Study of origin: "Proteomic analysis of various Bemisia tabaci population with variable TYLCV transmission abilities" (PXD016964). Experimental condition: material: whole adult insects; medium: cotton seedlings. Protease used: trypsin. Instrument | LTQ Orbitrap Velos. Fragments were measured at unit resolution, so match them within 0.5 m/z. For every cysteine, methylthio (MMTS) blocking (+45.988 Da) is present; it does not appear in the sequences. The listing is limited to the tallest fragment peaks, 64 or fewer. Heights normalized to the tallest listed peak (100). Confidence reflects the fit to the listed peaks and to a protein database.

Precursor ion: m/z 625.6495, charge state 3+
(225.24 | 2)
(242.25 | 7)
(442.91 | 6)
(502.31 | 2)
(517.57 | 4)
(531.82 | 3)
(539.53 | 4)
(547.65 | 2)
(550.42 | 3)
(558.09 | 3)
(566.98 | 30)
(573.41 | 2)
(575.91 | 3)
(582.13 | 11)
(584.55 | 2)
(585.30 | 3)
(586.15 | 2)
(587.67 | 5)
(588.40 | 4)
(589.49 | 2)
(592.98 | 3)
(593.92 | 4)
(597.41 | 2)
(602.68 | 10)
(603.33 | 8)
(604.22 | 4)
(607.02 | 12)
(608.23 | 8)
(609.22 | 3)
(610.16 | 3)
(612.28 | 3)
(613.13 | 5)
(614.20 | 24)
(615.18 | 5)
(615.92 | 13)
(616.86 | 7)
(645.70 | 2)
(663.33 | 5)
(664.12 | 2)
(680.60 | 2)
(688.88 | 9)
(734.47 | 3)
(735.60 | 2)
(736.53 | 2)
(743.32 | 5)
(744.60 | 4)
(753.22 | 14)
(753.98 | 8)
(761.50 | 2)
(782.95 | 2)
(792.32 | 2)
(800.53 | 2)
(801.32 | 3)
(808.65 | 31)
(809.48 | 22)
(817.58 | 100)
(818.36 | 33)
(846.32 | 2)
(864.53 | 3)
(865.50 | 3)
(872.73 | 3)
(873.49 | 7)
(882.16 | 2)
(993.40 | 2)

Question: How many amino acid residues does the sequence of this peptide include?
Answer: 15 amino acid residues.

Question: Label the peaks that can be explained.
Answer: y4 at 550.42, y9(2+) at 566.98, y11(2+) at 688.88, y12(2+) at 753.22, y13(2+) at 817.58, b2 at 242.25, b6 at 743.32, b10(2+) at 607.02, y13-H2O(2+) at 808.65, y14-H2O(3+) at 582.13

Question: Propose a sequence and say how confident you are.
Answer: LQQEEDARNQLFQQK 0.99

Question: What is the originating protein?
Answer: Myosin heavy chain, muscle (BEMITA_LOCUS1370, A0A9P0A0Z4), residues 928 to 942.

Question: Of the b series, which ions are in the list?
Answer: b2, b6 and b10.

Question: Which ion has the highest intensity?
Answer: It is y13(2+) at m/z 817.58: the last 13 residues (QEEDARNQLFQQK), charge 2+.

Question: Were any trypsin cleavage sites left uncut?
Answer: 1 left uncut: after R8.